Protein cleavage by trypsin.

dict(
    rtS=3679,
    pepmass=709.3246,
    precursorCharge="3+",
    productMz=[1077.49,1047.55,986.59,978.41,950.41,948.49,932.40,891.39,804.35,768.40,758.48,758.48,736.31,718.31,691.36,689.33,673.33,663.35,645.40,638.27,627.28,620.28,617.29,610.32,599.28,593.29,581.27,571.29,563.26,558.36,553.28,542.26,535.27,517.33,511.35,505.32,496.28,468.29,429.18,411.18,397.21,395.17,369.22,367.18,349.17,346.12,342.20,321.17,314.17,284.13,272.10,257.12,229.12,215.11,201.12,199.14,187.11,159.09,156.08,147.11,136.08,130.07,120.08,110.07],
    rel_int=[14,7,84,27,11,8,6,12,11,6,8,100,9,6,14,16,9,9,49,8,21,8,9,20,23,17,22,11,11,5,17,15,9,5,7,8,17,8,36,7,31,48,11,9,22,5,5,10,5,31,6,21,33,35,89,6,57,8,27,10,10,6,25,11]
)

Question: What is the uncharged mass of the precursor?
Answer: In daltons, 2124.952, from (m/z − 1.00728) × 3.

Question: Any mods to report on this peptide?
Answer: The answer is no.

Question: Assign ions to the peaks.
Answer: 110.07 [imm H], 120.08 [imm F], 136.08 [imm Y], 187.11 [a2], 257.12 [y2], 314.17 [b3], 346.12 [int(TED)], 542.26 [y5], 617.29 [b6-H2O], 689.33 [y6], 804.35 [y7], 891.39 [y8], 932.40 [b9-H2O], 950.41 [b9], 978.41 [y9], 1077.49 [y10]

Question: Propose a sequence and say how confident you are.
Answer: DVVGYTEDAVVSSDFLGDTH
Est. probability: 99%
Lower-ranked matches: none